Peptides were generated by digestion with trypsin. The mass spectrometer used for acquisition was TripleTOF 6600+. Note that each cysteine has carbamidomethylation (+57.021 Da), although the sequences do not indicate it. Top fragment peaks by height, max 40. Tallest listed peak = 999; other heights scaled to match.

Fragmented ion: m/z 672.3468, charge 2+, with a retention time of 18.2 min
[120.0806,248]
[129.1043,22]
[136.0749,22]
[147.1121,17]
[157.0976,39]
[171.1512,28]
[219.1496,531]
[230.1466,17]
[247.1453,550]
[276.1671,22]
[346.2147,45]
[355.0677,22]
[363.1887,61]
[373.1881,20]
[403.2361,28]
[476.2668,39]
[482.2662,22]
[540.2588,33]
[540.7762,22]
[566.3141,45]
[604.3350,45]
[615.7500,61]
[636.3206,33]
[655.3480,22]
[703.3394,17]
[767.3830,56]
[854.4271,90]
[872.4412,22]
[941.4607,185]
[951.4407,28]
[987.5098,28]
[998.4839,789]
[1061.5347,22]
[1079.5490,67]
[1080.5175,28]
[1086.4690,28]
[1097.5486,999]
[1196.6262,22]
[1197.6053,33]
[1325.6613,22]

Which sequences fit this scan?
* FVVGSSYQLSEK 0.99

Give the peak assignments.
120.0806: F immonium; 129.1043: y1-18; 136.0749: Y immonium; 147.1121: y1; 157.0976: VG internal; 219.1496: a2; 247.1453: b2; 346.2147: b3; 363.1887: y3; 403.2361: b4; 476.2668: y4; 604.3350: y5; 854.4271: y7; 941.4607: y8; 998.4839: y9; 1079.5490: y10-18; 1080.5175: y10-17; 1097.5486: y10; 1196.6262: y11

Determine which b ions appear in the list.
b2, b3 and b4.